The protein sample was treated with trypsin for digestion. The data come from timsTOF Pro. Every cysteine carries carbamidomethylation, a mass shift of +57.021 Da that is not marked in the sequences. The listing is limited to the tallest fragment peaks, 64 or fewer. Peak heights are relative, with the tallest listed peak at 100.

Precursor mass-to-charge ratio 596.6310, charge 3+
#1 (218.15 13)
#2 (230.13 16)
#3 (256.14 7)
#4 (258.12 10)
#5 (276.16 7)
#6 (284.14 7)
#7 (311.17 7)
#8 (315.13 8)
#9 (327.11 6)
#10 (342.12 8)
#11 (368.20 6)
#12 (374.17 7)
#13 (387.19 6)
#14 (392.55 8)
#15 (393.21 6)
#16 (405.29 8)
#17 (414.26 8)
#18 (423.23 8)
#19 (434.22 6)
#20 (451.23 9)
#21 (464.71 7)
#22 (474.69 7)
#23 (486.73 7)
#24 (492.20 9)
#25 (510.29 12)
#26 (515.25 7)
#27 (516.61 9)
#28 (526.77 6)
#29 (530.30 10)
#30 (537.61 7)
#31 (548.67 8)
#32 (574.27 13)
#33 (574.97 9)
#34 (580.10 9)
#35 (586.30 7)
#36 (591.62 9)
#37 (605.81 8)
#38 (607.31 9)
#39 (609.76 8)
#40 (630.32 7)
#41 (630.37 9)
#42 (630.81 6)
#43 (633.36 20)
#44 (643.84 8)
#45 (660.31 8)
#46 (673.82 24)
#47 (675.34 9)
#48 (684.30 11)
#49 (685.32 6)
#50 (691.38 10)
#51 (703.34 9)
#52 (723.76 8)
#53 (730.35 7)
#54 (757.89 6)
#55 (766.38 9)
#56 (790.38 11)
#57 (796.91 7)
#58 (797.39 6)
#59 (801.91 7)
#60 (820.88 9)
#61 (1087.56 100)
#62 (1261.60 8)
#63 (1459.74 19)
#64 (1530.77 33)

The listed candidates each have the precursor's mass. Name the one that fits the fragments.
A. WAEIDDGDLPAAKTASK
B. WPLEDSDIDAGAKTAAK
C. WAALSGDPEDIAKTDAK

C
Matched b and y fragment ions: 2 for A, 2 for B and 11 for C.

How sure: 0.99
Interpreted peaks: y2 218.15, y4 434.22, y6 633.36, y10 1087.56, y12²⁺ 630.32, y13²⁺ 673.82, y14 1459.74, y14²⁺ 730.35, y15 1530.77, b2 258.12, b6 586.30, a2 230.13